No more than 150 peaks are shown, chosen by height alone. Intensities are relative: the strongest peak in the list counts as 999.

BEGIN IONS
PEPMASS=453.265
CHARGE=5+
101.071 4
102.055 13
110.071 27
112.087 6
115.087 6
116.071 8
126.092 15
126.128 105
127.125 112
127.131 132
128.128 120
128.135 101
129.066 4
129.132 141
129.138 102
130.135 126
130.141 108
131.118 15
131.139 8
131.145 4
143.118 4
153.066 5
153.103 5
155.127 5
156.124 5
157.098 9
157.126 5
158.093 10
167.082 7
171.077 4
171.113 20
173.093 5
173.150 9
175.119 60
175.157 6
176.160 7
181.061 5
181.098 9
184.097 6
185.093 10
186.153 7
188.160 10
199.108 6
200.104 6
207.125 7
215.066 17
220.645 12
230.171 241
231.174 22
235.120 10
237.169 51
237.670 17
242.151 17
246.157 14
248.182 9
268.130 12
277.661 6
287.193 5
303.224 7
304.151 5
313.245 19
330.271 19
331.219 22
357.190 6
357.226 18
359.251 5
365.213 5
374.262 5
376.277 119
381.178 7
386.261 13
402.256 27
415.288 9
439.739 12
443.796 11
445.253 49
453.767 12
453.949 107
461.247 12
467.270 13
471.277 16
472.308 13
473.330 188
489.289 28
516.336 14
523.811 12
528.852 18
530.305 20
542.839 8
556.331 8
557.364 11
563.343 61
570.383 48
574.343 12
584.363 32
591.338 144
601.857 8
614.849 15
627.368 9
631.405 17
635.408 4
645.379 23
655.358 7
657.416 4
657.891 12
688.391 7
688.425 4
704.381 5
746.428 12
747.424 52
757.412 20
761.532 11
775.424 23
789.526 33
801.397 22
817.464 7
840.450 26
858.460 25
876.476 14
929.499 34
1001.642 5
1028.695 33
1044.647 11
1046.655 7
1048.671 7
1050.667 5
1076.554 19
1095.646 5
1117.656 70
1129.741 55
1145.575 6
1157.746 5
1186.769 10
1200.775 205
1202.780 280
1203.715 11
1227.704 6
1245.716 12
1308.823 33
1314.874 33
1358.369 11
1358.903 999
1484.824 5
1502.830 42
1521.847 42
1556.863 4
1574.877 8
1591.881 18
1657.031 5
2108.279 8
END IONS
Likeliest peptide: ISRPHPSTAESK[TMT6plex]APTPK[TMT6plex] (confidence 0.98)
Mods: a TMT 6/10/11-plex tag on K12 and a TMT 6/10/11-plex tag on K17
Chemical formula: C94[13C]8H170N26[15N]2O29
Theoretical neutral mass: 2261.2898 Da
Bond coverage: 9 of 16
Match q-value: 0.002
Peak labels: y(1) (376.28); y(2) (473.33); y(2)++ (237.17); y(7) (1186.77); b(3) (357.23); b(5) (591.34); b(6) (688.39); b(7) (775.42); b(8) (876.48); b(10) (1076.55); b(13) (1591.88); y(1)-NH3 (359.25); b(7)-H2O (757.41); b(8)-H2O (858.46); b(9)-H2O (929.50); b(11)-H2O (1145.58); b(12)-H2O (1502.83); a(5) (563.34); a(7) (747.42); internal SK[TMT6plex]A (516.34); internal ESK[TMT6plex]-H2O (556.33); internal ESK[TMT6plex] (574.34); internal AESK[TMT6plex] (645.38); immonium E (102.06); immonium H (110.07); immonium R-NH3 (112.09); intact tag (230.17); tag reporter (126.13); tag reporter (127.13); tag reporter (127.13); tag reporter (128.13); tag reporter (128.14); tag reporter (129.13); tag reporter (129.14); tag reporter (130.14); tag reporter (130.14); tag reporter (131.14); tag reporter (131.15); intact tag isotope (231.17); y(2)++ isotope (237.67)

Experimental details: The sample was taken from Homo sapiens. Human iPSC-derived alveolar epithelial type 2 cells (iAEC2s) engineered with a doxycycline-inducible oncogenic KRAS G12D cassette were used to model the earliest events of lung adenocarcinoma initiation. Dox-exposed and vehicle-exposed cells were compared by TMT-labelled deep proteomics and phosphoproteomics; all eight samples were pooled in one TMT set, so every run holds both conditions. Sample conditions: strain: iPSC line with NKX2-1 GFP and SFTPC tdTomato reporters; material: iPSC-derived alveolar epithelial type 2 cells; genotype: doxycycline-inducible KRAS G12D in AAVS1; extract: whole proteome; tmt mix: doxycycline vs vehicle. The peptides come from proteins digested with trypsin. Data acquired on Q Exactive HF-X. Peaks come from MaxQuant's processed lists, in which most multiply charged fragments are given as 1+.